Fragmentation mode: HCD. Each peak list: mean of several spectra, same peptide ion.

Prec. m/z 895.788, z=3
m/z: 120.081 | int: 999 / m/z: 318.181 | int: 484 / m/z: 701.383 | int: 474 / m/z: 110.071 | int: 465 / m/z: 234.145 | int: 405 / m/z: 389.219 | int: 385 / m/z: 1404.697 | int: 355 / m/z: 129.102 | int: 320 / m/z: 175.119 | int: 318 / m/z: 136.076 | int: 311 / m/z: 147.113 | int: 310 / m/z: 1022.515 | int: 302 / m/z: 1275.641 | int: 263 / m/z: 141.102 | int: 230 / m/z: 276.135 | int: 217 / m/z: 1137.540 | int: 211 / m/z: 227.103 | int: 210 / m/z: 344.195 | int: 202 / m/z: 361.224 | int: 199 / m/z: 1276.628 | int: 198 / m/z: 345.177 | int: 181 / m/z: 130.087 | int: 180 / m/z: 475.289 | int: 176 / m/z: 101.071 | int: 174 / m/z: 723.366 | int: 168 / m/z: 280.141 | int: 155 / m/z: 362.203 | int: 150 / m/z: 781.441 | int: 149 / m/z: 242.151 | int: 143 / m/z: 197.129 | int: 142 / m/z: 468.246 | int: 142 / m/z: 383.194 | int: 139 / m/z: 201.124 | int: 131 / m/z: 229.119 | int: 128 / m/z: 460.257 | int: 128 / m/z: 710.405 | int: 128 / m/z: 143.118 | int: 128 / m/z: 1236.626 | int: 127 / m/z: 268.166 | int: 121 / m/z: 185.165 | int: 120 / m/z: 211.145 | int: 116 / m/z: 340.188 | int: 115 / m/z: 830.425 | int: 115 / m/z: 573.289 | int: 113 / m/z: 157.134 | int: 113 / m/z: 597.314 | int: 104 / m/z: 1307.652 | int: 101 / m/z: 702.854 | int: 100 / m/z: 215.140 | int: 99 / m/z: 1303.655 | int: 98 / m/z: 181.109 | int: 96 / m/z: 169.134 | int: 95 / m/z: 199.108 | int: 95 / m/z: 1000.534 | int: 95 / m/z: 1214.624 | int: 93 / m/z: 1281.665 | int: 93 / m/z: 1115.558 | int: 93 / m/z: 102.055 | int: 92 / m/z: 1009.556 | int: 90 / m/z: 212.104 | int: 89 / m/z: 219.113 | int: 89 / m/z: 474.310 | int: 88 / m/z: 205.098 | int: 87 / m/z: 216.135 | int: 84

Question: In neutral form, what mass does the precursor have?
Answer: 2684.342 Da, where the mass equals 3 times (m/z − 1.00728).

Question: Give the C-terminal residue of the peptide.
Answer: K = lysine.

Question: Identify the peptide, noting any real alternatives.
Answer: LGFAIAHALDNSAPAVDGIEPELQSK plus a sodium ion in place of a proton (+21.982 Da), site not determined
Match confidence: secure

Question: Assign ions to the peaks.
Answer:
immonium Q	101.071
immonium E	102.055
immonium H	110.071
immonium F	120.081
y1-H2O	129.102
y1-NH3	130.087
a2	143.118
y1	147.113
internal-EP-CO	199.108
internal-LD-CO	201.124
internal-GF	205.098
y2-H2O	216.135
internal-FA	219.113
internal-EP	227.103
internal-LD	229.119
y2	234.145
internal-LQ	242.151
internal-PAV	268.166
internal-GFA	276.135
internal-AHA	280.141
b3	318.181
internal-IEP	340.188
y3-H2O	344.195
y3-NH3	345.177
a4	361.224
y3	362.203
internal-PAVD	383.194
b4	389.219
y4	475.289
y13 2+	702.854
b7	710.405
y6	723.366
b8	781.441
b10	1009.556
y9	1022.515
y10	1137.540
y11	1236.626
b13	1281.665
y12	1307.652
y13	1404.697

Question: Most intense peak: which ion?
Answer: At m/z 120.081 the ion is immonium F, which denotes the immonium ion of phenylalanine.

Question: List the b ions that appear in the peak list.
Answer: b3, b4, b7, b8, b10 and b13.

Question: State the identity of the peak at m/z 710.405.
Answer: m/z 710.405 = b7; the first 7 residues (LGFAIAH), charge 1+.